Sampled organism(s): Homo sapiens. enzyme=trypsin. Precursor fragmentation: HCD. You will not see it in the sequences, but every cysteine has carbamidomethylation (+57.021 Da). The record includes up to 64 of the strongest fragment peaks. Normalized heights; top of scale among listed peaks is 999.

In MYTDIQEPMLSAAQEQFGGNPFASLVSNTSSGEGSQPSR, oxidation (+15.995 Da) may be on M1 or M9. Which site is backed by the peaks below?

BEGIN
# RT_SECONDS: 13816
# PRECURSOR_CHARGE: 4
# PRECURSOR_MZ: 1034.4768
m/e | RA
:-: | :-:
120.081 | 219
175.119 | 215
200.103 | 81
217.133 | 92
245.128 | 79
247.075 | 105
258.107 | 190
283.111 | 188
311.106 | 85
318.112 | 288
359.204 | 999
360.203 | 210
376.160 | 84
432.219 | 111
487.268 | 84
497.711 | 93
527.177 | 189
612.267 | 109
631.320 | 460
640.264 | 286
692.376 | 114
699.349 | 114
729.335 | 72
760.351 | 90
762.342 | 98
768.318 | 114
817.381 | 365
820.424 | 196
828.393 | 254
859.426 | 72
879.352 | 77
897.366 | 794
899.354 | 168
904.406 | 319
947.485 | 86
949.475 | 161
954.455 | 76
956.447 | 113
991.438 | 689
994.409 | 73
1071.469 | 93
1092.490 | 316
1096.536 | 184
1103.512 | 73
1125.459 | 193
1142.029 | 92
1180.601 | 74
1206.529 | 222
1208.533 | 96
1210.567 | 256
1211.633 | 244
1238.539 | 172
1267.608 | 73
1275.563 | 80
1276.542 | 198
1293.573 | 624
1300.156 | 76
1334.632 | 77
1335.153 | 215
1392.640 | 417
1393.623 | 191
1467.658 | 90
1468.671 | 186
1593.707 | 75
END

site: M1 | peptide: M(ox)YTDIQEPMLSAAQEQFGGNPFASLVSNTSSGEGSQPSR. Supporting ion data: b4 at 527.177, b5 at 640.264 and b7 at 897.366. Fit: M1, not M9.

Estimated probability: 99%
Peak annotations:
120.08  immonium F
175.12  y1
200.10  internal AQ
245.13  y2-NH3
258.11  internal QE
283.11  a2
311.11  b2
359.20  y3
376.16  internal FGGN
487.27  y4
527.18  b4
612.27  a5
631.32  y6
640.26  b5
760.35  y7
768.32  b6
817.38  y8
879.35  b7-H2O
897.37  b7
904.41  y9
954.46  y19²⁺
991.44  y10
994.41  b8
1092.49  y11
1125.46  b9
1142.03  y23²⁺
1206.53  y12
1238.54  b10
1275.56  y13-H2O
1276.54  y13-NH3
1293.57  y13
1334.63  y26²⁺
1392.64  y14
1467.66  b13